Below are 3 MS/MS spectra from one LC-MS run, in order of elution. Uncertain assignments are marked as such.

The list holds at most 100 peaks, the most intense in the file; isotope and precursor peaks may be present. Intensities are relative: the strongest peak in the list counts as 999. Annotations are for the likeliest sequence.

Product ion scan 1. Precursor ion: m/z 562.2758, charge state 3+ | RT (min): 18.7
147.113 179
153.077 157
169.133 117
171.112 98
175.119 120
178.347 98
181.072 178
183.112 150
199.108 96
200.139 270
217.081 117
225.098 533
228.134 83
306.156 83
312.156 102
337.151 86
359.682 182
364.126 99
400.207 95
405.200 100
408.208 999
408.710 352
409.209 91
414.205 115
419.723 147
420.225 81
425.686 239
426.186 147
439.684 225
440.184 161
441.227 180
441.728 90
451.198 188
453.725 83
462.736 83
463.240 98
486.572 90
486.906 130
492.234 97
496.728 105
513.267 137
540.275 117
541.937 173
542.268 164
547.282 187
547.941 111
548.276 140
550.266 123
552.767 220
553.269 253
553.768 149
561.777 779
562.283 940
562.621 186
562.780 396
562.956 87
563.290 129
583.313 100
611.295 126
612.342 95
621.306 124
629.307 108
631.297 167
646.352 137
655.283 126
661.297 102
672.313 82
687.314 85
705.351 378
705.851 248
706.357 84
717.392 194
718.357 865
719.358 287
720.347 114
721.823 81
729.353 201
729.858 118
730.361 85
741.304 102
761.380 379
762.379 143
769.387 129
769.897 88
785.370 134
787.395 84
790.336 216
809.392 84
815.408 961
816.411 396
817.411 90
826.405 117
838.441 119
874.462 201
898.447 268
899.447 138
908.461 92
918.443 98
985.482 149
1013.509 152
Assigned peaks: 147.113 y1, 153.077 a1, 181.072 b1, 359.682 y7(2+), 408.208 y8(2+), 408.710 y8(2+) iso1, 409.209 y8(2+) iso2, 451.198 y4, 550.266 y5, 621.306 y6, 655.283 b5-NH3, 672.313 b5, 718.357 y7, 719.358 y7 iso1, 815.408 y8, 816.411 y8 iso1, 817.411 y8 iso2, 898.447 y9-H2O, 899.447 y9-H2O iso1, 1013.509 y10
Best match: (carb)-HAEKYPTPPAVC(cam)SGK
Confidence: fairly confident, 85%
Mods: carbamylation on the N-terminus and carbamidomethylation on C12 | Calculated mass: 1683.8039 Da | Precursor error: +1.0 ppm | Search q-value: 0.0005 | Order not fixed by the main ion series: A2-Y5, P6-T7, C12-G14

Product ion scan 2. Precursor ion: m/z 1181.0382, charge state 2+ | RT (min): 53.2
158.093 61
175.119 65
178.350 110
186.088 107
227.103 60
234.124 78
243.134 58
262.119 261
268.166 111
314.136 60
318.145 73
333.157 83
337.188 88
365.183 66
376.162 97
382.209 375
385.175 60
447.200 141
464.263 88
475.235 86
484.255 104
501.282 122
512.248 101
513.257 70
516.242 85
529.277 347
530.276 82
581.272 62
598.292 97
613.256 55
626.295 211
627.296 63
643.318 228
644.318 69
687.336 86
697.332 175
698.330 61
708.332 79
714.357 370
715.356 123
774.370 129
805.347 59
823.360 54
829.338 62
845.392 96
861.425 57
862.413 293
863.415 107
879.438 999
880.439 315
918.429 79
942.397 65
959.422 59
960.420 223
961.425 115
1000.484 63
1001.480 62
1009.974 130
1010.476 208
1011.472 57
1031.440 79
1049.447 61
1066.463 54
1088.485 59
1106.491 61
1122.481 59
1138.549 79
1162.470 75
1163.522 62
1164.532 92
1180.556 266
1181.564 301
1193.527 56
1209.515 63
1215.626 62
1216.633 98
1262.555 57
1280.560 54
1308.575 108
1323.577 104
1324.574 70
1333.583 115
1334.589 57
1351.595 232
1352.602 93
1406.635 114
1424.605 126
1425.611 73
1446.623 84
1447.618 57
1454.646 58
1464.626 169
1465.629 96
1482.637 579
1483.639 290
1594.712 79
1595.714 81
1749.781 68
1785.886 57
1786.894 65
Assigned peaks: 268.166 internal PGL, 314.136 internal PES, 333.157 y3-H2O, 376.162 internal NFN, 382.209 b4-H2O, 385.175 internal PESA, 447.200 internal NFNA, 529.277 internal PGLNF, 530.276 internal PGLNF iso1, 598.292 b6-H2O, 643.318 internal PGLNFN, 644.318 internal PGLNFN iso1, 687.336 b7, 708.332 y6-NH3, 774.370 b8, 862.413 y8-NH3, 863.415 y8-NH3 iso1, 879.438 y8, 880.439 y8 iso1, 918.429 b10, 1010.476 y9, 1011.472 y9 iso1, 1088.485 b12-H2O, 1106.491 b12, 1193.527 b13, 1262.555 b14-H2O, 1280.560 b14, 1333.583 b15-H2O, 1334.589 b15-H2O iso1, 1351.595 b15, 1352.602 b15 iso1, 1454.646 a16, 1464.626 b16-H2O, 1465.629 b16-H2O iso1, 1482.637 b16, 1483.639 b16 iso1, 1749.781 b19
Best match: SSKPESASGSSTSSAMPGLNFNAF
Confidence: confident, 99%
Mods: none | Calculated mass: 2360.0591 Da | Precursor error: +1.2 ppm | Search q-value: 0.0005 | Peptide ends: one end was not made by the enzyme | Order not fixed by the main ion series: S1-A7, G9-S10, S11-T12, P17-L19, N20-F24

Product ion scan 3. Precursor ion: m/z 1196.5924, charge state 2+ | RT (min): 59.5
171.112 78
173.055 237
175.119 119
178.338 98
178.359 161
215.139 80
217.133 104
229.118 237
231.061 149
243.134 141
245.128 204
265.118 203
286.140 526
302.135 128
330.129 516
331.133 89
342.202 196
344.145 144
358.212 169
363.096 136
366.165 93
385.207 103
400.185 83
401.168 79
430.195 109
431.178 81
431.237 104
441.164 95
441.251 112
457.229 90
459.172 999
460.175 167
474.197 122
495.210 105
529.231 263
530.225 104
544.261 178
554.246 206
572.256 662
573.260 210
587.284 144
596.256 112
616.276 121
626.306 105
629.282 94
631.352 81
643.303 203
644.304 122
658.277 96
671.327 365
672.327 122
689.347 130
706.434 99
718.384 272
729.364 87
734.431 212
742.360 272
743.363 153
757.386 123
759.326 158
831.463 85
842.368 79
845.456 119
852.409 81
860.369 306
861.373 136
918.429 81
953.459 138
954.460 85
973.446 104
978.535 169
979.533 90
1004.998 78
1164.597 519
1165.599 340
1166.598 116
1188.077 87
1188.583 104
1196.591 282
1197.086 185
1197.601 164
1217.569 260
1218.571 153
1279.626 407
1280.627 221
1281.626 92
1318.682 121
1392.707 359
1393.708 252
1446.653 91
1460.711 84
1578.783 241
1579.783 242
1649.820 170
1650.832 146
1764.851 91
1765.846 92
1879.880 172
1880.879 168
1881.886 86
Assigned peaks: 173.055 b1, 175.119 y1, 286.140 b2, 385.207 b3, 430.195 internal KDDA, 431.237 y3, 631.352 y5, 643.303 b11(2+), 718.384 y6, 831.463 y7, 978.535 y8, 979.533 y8 iso1, 1164.597 y10, 1165.599 y10 iso1, 1166.598 y10 iso2, 1188.077 precursor-NH3(2+), 1188.583 precursor-NH3(2+) iso1, 1196.591 precursor(2+), 1197.086 precursor(2+) iso1, 1279.626 y11, 1280.627 y11 iso1, 1281.626 y11 iso2, 1392.707 y12, 1393.708 y12 iso1, 1578.783 y13, 1579.783 y13 iso1, 1649.820 y14, 1650.832 y14 iso1, 1764.851 y15, 1765.846 y15 iso1, 1879.880 y16, 1880.879 y16 iso1, 1881.886 y16 iso2
Best match: (carb)-ELVKDDAWLDGEFISTVQQR
Confidence: leaning, 80%
Lower-ranked matches: ELVK(carb)DDAWLDGEFISTVQQR [doubtful, 10%]
The site of the modification is ambiguous.

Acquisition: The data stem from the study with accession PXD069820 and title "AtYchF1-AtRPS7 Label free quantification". This sample is of Arabidopsis thaliana origin. Proteins were proteolysed with trypsin. The spectra come from Orbitrap Fusion Lumos, and fragmentation was by HCD.